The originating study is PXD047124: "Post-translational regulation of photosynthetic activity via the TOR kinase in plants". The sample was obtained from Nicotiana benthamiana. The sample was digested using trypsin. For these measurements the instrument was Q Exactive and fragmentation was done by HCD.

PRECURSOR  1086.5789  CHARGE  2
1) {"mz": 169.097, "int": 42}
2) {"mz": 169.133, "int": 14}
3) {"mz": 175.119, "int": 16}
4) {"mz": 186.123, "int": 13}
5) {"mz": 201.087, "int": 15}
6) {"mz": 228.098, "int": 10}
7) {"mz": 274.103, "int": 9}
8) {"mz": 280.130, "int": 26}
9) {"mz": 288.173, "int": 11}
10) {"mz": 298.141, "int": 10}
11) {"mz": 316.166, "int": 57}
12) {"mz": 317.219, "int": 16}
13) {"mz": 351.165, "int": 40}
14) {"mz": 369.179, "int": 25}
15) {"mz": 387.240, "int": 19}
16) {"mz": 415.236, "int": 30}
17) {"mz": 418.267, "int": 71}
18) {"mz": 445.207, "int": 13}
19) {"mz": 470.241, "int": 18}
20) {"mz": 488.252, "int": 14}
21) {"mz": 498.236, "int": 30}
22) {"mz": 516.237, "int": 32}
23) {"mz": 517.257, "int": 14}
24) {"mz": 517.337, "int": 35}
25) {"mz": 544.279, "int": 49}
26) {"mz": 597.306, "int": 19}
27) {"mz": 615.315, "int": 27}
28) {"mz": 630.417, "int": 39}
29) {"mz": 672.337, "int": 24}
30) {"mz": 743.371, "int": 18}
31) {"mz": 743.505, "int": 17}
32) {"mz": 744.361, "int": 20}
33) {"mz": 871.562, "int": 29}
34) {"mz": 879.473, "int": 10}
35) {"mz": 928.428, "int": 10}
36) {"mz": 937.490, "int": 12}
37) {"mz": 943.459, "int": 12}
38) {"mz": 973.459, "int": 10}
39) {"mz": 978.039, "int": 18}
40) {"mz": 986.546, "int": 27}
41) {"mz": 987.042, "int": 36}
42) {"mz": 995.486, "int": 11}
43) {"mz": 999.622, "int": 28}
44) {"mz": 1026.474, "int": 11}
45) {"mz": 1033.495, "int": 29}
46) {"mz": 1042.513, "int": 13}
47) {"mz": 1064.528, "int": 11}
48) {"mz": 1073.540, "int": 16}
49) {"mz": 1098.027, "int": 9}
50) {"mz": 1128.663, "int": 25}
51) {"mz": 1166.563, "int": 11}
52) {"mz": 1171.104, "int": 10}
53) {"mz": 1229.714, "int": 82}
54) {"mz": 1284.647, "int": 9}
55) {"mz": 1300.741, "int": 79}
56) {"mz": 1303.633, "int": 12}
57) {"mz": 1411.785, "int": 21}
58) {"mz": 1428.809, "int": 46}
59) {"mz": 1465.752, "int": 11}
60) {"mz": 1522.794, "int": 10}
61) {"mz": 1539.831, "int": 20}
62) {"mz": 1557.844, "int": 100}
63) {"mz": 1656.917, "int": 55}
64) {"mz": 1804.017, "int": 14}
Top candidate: EAPAFVEQATEQQIIVTGIK (about even, 50%); or EAPAFVEQATEQQILVTGIK (about even, 50%)
These differ only by I and L, which have the same mass.
Measured neutral mass: 2171.143 Da
Assigned peaks for the first candidate:
1) {"mz": 169.097, "int": 42} <internal AP>
2) {"mz": 169.133, "int": 14} <none>
3) {"mz": 175.119, "int": 16} <none>
4) {"mz": 186.123, "int": 13} <none>
5) {"mz": 201.087, "int": 15} <b2>
6) {"mz": 228.098, "int": 10} <none>
7) {"mz": 274.103, "int": 9} <none>
8) {"mz": 280.130, "int": 26} <b3-H2O>
9) {"mz": 288.173, "int": 11} <none>
10) {"mz": 298.141, "int": 10} <b3>
11) {"mz": 316.166, "int": 57} <internal PAF>
12) {"mz": 317.219, "int": 16} <y3>
13) {"mz": 351.165, "int": 40} <b4-H2O>
14) {"mz": 369.179, "int": 25} <b4>
15) {"mz": 387.240, "int": 19} <none>
16) {"mz": 415.236, "int": 30} <internal PAFV>
17) {"mz": 418.267, "int": 71} <y4>
18) {"mz": 445.207, "int": 13} <none>
19) {"mz": 470.241, "int": 18} <none>
20) {"mz": 488.252, "int": 14} <none>
21) {"mz": 498.236, "int": 30} <b5-H2O>
22) {"mz": 516.237, "int": 32} <none>
23) {"mz": 517.257, "int": 14} <none>
24) {"mz": 517.337, "int": 35} <y5>
25) {"mz": 544.279, "int": 49} <internal PAFVE>
26) {"mz": 597.306, "int": 19} <b6-H2O>
27) {"mz": 615.315, "int": 27} <b6>
28) {"mz": 630.417, "int": 39} <y6>
29) {"mz": 672.337, "int": 24} <internal PAFVEQ>
30) {"mz": 743.371, "int": 18} <none>
31) {"mz": 743.505, "int": 17} <y7>
32) {"mz": 744.361, "int": 20} <b7>
33) {"mz": 871.562, "int": 29} <y8>
34) {"mz": 879.473, "int": 10} <none>
35) {"mz": 928.428, "int": 10} <none>
36) {"mz": 937.490, "int": 12} <none>
37) {"mz": 943.459, "int": 12} <b9>
38) {"mz": 973.459, "int": 10} <none>
39) {"mz": 978.039, "int": 18} <y18-NH3²⁺>
40) {"mz": 986.546, "int": 27} <y18²⁺>
41) {"mz": 987.042, "int": 36} <y18²⁺ iso1>
42) {"mz": 995.486, "int": 11} <none>
43) {"mz": 999.622, "int": 28} <y9>
44) {"mz": 1026.474, "int": 11} <none>
45) {"mz": 1033.495, "int": 29} <none>
46) {"mz": 1042.513, "int": 13} <none>
47) {"mz": 1064.528, "int": 11} <none>
48) {"mz": 1073.540, "int": 16} <none>
49) {"mz": 1098.027, "int": 9} <none>
50) {"mz": 1128.663, "int": 25} <y10>
51) {"mz": 1166.563, "int": 11} <none>
52) {"mz": 1171.104, "int": 10} <none>
53) {"mz": 1229.714, "int": 82} <y11>
54) {"mz": 1284.647, "int": 9} <none>
55) {"mz": 1300.741, "int": 79} <y12>
56) {"mz": 1303.633, "int": 12} <none>
57) {"mz": 1411.785, "int": 21} <y13-NH3>
58) {"mz": 1428.809, "int": 46} <y13>
59) {"mz": 1465.752, "int": 11} <none>
60) {"mz": 1522.794, "int": 10} <none>
61) {"mz": 1539.831, "int": 20} <y14-H2O>
62) {"mz": 1557.844, "int": 100} <y14>
63) {"mz": 1656.917, "int": 55} <y15>
64) {"mz": 1804.017, "int": 14} <none>